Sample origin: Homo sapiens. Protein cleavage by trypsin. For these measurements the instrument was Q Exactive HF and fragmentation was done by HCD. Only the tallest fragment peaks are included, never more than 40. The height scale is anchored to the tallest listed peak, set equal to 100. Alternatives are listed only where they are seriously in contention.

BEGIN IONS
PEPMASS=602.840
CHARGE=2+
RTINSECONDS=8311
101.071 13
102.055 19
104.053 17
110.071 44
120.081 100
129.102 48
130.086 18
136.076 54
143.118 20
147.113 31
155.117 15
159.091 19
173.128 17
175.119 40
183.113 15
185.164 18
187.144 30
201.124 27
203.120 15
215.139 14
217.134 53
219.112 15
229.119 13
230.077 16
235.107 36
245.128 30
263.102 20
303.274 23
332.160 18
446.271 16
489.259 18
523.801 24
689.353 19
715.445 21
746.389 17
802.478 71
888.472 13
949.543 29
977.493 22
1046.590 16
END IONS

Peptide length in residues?
Length: 12 residues.

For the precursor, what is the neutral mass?
A neutral mass of 1203.665 Da follows from (m/z − 1.00728) × 2.

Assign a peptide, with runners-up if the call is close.
GTPFSLGVALSR - 99%

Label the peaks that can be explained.
120.081 -> immonium F, 802.478 -> y8, 175.119 -> y1, 245.128 -> y2-NH3, 949.543 -> y9, 523.801 -> y10^2, 715.445 -> y7, 332.160 -> internal PFS, 446.271 -> y4, 1046.590 -> y10

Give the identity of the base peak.
Assignment for m/z 120.081: immonium F, i.e. the immonium ion of phenylalanine.

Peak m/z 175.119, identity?
The peak at m/z 175.119 is assigned to y1, which represents the last residue (R), charge 1+.

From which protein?
Voltage-dependent calcium channel subunit alpha-2/delta-3 (CACNA2D3, Q8IZS8), residues 611 to 622.

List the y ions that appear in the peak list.
y1, y4, y7, y8, y9 and y10.